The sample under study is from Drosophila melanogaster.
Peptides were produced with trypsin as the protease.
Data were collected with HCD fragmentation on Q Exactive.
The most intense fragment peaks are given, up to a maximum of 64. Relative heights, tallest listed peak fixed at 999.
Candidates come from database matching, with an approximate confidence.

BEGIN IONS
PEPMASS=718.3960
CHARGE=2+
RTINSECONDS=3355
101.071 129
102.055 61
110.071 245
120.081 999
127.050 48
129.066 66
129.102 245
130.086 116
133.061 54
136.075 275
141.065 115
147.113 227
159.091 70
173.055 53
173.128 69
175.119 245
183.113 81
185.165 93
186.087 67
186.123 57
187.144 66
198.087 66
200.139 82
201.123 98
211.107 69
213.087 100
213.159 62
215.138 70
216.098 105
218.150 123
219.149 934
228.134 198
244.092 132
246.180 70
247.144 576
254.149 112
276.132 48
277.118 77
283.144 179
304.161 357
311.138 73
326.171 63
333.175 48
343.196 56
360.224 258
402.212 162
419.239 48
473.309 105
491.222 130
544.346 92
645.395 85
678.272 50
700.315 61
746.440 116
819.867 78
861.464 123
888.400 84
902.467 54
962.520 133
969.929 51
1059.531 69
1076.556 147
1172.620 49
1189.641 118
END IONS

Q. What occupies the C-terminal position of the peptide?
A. Lysine (K)

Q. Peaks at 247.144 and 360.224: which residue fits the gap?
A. Spacing 113.080 -> leucine or isoleucine (L/I), residue mass 113.084.

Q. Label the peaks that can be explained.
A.
y1	147.113
y2	246.180
y4	473.309
y5	544.346
y6	645.395
y7	746.440
y8	861.464
y9	962.520
y11	1189.641
b2	247.144
b3	360.224
b10	1076.556
y1-H2O	129.102
y1-NH3	130.086
y3-NH3	343.196
y11-NH3	1172.620
b10-NH3	1059.531
a2	219.149
VL-CO internal	185.165
NT-H2O internal	198.087
LN-CO internal	200.139
VL internal	213.159
NT internal	216.098
LN internal	228.134
imm F	120.081

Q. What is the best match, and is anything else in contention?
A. FVLNTDTTAINVK
Assignment confidence: very strong
Also possible: none in contention

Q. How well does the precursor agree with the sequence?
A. Error in ppm: +3.9 (calculated m/z 718.3932).